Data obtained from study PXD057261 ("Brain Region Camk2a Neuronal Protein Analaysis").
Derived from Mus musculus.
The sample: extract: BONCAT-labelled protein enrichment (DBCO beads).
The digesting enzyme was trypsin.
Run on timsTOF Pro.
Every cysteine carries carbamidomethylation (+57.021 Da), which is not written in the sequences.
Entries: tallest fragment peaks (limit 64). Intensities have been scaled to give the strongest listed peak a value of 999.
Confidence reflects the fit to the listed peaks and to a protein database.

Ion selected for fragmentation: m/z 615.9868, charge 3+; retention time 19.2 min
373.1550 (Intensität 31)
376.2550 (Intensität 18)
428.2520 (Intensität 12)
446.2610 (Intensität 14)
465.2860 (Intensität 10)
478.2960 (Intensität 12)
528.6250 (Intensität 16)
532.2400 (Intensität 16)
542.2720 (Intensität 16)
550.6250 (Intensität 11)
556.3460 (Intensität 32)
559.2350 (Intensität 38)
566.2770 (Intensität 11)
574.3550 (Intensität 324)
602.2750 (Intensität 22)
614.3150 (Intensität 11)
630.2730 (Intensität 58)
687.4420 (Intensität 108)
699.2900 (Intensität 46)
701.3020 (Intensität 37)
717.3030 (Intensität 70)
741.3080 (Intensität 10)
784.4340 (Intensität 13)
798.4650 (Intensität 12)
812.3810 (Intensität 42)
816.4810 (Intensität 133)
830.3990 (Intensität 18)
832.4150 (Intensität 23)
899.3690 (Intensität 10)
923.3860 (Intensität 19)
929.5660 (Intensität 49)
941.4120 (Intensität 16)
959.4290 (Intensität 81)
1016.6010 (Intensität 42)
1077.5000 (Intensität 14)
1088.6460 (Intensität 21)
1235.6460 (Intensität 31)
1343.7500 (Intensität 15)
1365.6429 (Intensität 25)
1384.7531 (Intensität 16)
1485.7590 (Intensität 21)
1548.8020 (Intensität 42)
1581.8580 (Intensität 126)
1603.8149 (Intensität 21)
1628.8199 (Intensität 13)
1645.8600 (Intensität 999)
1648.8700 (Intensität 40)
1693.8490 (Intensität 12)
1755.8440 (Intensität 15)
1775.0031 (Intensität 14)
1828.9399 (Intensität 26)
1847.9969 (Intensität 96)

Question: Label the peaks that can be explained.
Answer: 376.2550: y3 +TKK, 574.3550: y5 +PT, 687.4420: y6 +L, 816.4810: y7 +E, 929.5660: y8 +L, 465.2860: y8++, 1016.6010: y9 +S, 1548.8020: y13, 1645.8600: y14 +P, 556.3460: y5-H2O, 798.4650: y7-H2O, 1384.7531: y12-NH3, 1581.8580: y14-CH4SO, 1628.8199: y14-NH3, 741.3080: b6-H2O, 899.3690: b8-H2O, 373.1550: internal PM[Oxidation]Q, 428.2520: internal PTTK, 559.2350: internal PM[Oxidation]QW, 630.2730: internal PM[Oxidation]QWA, 717.3030: internal PM[Oxidation]QWAS

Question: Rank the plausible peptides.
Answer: AEPM[Oxidation]QWASLELPTTKK
ID confidence: 99%

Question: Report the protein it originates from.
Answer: Cysteine and histidine-rich domain-containing protein 1 (Chordc1, Q9D1P4), residues 307 to 322.